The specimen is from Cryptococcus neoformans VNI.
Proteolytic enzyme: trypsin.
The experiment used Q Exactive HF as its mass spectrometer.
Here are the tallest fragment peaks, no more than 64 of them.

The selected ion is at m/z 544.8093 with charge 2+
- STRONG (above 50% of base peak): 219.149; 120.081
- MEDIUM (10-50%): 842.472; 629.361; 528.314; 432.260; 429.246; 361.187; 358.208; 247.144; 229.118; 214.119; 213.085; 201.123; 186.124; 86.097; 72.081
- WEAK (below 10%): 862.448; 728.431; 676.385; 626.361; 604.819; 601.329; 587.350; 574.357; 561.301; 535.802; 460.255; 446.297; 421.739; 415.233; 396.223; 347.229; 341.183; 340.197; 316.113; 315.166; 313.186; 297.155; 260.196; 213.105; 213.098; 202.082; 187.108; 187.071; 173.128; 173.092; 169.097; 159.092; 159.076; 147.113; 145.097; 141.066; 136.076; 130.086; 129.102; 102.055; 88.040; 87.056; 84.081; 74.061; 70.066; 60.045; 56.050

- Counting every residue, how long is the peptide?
  Length: 11 residues.

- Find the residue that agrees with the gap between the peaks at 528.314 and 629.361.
  Difference 101.047, in line with threonine (T) (residue mass 101.048).

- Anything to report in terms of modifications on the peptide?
  Modifications to report: none.

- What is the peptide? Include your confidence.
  {"FVNVTVAPGGK": "secure"}

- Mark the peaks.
  70.066: immonium P
72.081: immonium V
74.061: immonium T
84.081: immonium K-NH3
87.056: immonium N
120.081: immonium F
129.102: y1-H2O+
130.086: y1-NH3+
147.113: y1+
169.097: int AP
173.128: int VT-CO
186.124: y2-H2O+
187.108: y2-NH3+
201.123: int VT
214.119: int VN
219.149: a2+
247.144: b2+
297.155: int NVT-H2O
313.186: int VNV
315.166: int NVT
340.197: y4-H2O+
341.183: y4-NH3+
358.208: y4+
361.187: b3+
421.739: y9++
429.246: y5+
432.260: a4+
460.255: b4+
528.314: y6+
535.802: p-H2O++
561.301: b5+
629.361: y7+
728.431: y8+
842.472: y9+

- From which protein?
  40S ribosomal protein S30 (CNAG_00819, J9VMQ3), residues 44 to 54.

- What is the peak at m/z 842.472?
  The m/z 842.472 peak is y9+, meaning the last 9 residues (NVTVAPGGK), charge 1+.